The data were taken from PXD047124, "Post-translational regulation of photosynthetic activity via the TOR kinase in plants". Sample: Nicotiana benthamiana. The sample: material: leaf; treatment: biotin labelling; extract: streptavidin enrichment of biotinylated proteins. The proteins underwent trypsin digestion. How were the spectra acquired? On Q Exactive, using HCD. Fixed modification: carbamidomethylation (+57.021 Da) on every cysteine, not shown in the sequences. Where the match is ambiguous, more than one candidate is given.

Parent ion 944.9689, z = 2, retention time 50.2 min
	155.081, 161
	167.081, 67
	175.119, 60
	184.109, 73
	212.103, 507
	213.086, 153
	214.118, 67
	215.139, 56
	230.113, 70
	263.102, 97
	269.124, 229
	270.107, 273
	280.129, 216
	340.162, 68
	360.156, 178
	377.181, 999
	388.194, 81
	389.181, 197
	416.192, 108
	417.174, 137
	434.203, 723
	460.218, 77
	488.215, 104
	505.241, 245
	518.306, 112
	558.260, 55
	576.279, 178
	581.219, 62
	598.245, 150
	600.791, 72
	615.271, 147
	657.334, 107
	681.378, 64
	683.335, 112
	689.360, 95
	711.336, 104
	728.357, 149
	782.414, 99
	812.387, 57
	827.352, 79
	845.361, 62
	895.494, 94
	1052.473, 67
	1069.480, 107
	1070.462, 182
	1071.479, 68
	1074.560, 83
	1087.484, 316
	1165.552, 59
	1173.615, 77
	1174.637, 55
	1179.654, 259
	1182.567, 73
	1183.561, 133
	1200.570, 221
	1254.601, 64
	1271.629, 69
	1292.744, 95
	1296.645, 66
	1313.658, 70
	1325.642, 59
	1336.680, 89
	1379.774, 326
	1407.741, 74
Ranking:
  IGTDNNLTEEILAAGPNF, 0.99
Precursor mass error: +1.0 ppm
Bond coverage: 9 of 17
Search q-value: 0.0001
Assignments:
	155.081, 161 internal-GP
	167.081, 67 ?
	175.119, 60 ?
	184.109, 73 internal-PN-CO
	212.103, 507 internal-PN
	213.086, 153 ?
	214.118, 67 ?
	215.139, 56 internal-LT
	230.113, 70 ?
	263.102, 97 y2-NH3
	269.124, 229 internal-GPN
	270.107, 273 ?
	280.129, 216 y2
	340.162, 68 internal-AGPN
	360.156, 178 y3-NH3
	377.181, 999 y3
	388.194, 81 ?
	389.181, 197 ?
	416.192, 108 y4-H2O
	417.174, 137 y4-NH3
	434.203, 723 y4
	460.218, 77 ?
	488.215, 104 y5-NH3
	505.241, 245 y5
	518.306, 112 ?
	558.260, 55 ?
	576.279, 178 y6
	581.219, 62 ?
	598.245, 150 b6-NH3
	600.791, 72 ?
	615.271, 147 b6
	657.334, 107 ?
	681.378, 64 ?
	683.335, 112 ?
	689.360, 95 y7
	711.336, 104 b7-NH3
	728.357, 149 b7
	782.414, 99 ?
	812.387, 57 b8-NH3
	827.352, 79 ?
	845.361, 62 ?
	895.494, 94 ?
	1052.473, 67 ?
	1069.480, 107 b10-H2O
	1070.462, 182 b10-NH3
	1071.479, 68 ?
	1074.560, 83 ?
	1087.484, 316 b10
	1165.552, 59 ?
	1173.615, 77 ?
	1174.637, 55 ?
	1179.654, 259 ?
	1182.567, 73 b11-H2O
	1183.561, 133 ?
	1200.570, 221 b11
	1254.601, 64 ?
	1271.629, 69 ?
	1292.744, 95 ?
	1296.645, 66 b12-NH3
	1313.658, 70 b12
	1325.642, 59 ?
	1336.680, 89 ?
	1379.774, 326 ?
	1407.741, 74 ?